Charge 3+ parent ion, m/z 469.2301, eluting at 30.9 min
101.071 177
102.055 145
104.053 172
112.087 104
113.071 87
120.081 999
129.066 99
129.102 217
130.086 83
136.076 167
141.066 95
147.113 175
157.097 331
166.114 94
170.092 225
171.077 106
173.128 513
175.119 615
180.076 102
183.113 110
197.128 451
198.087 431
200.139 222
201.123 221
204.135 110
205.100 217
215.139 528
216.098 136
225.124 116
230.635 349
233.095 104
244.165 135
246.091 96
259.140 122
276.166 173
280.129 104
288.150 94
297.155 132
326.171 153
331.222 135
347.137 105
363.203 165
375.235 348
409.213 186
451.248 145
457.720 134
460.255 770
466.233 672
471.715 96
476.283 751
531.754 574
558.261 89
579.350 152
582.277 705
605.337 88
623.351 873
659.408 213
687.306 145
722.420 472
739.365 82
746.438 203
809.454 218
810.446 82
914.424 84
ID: ELTMNIEDERR (confidence 99%)
Molecular formula: C56H96N18O22S; Error: +1.2 ppm; Backbone bonds with an ion: 8 of 10; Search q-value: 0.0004; Neutral mass: 1404.668 Da; Stretches of unproven order: E1-L2, I6-E7
Identified fragments: 582.28 y9^2+, 466.23 y7^2+, 175.12 y1, 531.75 y8^2+, 215.14 a2, 230.64 y3^2+, 409.21 y6^2+, 104.05 immonium M, 326.17 b3-18, 687.31 y5-17, 102.06 a1, 331.22 y2, 457.72 y7-17^2+, 225.12 b2-18, 347.14 int. TMN, 112.09 immonium R-17, 166.11 y2^2+, 288.15 y4^2+, 558.26 y4-17, 914.42 y7-17

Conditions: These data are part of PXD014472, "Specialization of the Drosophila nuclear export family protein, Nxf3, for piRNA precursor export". The sample was obtained from Drosophila melanogaster. Sample conditions: strain: w1118; material: ovary; genotype: wild type (control); time: 3-5 days old; treatment: Nxf3 immunoprecipitation; extract: anti-Nxf3 immunoprecipitate, on-bead trypsin digest. enzyme=trypsin. MS2 spectra: HCD, acquired on Q Exactive HF.